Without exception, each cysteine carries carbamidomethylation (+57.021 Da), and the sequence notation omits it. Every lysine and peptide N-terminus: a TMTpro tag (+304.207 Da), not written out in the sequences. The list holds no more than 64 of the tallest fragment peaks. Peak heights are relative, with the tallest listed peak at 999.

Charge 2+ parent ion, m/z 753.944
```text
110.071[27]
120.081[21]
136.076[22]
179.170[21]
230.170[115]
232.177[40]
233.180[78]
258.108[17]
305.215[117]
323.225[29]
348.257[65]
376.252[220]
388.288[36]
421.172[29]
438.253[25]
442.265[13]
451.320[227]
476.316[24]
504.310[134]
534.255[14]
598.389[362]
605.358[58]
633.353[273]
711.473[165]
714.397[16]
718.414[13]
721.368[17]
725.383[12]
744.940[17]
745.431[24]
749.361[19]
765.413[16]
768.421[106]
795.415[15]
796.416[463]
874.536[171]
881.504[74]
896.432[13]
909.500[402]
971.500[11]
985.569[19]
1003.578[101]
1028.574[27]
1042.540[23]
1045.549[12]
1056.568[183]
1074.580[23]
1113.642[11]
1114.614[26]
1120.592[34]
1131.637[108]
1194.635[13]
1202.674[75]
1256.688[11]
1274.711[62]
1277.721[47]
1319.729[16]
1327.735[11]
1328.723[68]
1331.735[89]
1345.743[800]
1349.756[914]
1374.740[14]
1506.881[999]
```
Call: AQEYIFK
ID confidence: 99%
Runners-up: none found
PTMs: only the fixed ones
Chemical formula: C59[13C]14H113N11[15N]4O18
Cleavages seen: 6 of 6
From protein: Dedicator of cytokinesis protein 4 (Dock4, A0A8I5ZNR8)
Position in protein: 704-710
Neutral mass: 1505.873 Da
Residues the ladder does not order: none
Peaks accounted for: F immonium 120.08, Y immonium 136.08, internal QE 258.11, whole tag 305.22, a1 348.26, b1 376.25, internal QEY 421.17, y1 451.32, a2 476.32, b2 504.31, internal QEYI 534.26, y2 598.39, a3 605.36, b3 633.35, y3 711.47, parent-H2O++ 744.94, parent-NH3++ 745.43, a4 768.42, b4 796.42, y4 874.54, a5 881.50, b5 909.50, y5-H2O 985.57, y5 1003.58, a6 1028.57, b6 1056.57, y6-NH3 1114.61, y6 1131.64, parent 1506.88

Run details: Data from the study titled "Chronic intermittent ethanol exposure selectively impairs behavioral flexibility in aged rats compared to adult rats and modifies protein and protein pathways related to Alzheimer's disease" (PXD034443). The specimen is from Rattus norvegicus. Sample conditions: material: hippocampus; time: aged (70 weeks old at start); tmt mix: ethanol gavage and water gavage rats; fraction: 7. Proteins were subjected to digestion with trypsin. Data were collected on Q Exactive HF.